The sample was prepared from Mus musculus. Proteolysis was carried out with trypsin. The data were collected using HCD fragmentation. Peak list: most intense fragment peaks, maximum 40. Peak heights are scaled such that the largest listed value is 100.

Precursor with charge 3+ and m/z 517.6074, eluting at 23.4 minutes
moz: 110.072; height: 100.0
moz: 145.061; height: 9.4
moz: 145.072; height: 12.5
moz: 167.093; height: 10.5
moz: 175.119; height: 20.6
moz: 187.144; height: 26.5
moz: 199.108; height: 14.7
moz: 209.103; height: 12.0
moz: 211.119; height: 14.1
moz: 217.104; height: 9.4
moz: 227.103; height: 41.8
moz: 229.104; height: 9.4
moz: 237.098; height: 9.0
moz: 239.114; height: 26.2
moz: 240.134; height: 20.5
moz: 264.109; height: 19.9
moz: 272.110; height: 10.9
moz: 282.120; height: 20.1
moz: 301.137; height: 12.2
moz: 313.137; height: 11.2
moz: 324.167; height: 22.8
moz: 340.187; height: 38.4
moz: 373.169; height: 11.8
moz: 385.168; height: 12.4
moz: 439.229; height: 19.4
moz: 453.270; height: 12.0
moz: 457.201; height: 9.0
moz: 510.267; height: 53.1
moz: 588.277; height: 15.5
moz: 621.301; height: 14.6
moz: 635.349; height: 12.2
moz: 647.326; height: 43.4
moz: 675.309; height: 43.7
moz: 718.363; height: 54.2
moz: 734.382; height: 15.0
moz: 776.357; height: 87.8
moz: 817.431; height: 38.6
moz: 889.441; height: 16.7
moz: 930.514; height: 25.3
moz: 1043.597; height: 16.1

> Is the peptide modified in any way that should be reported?
Yes, carbamylation on the N-terminus.

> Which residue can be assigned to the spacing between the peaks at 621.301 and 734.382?
The distance between the peaks is 113.081, which fits the residue mass of leucine or isoleucine (L/I), 113.084.

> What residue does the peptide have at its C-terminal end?
Arginine, written R.

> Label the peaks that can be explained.
  175.119 y(1) +R
  439.229 y(3) +YT
  510.267 y(4) +A
  647.326 y(5) +H
  324.167 y(5)++
  718.363 y(6) +A
  817.431 y(7) +V
  930.514 y(8) +L
  1043.597 y(9) +L
  635.349 y(11)++ +PE
  145.061 b(1) +(+43.01)-T
  282.120 b(2) +H
  621.301 b(5) +PEL
  734.382 b(6) +L
  264.109 b(2)-H2O
  199.108 int(PE-CO)
  209.103 int(AH)
  227.103 int(PE)
  340.187 int(PEL)
  453.270 int(PELL)
  110.072 immonium H

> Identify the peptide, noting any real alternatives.
(+43.01)-THPELLVAHAYTR - 0.90

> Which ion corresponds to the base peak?
m/z 110.072 represents immonium H, namely the immonium ion of histidine.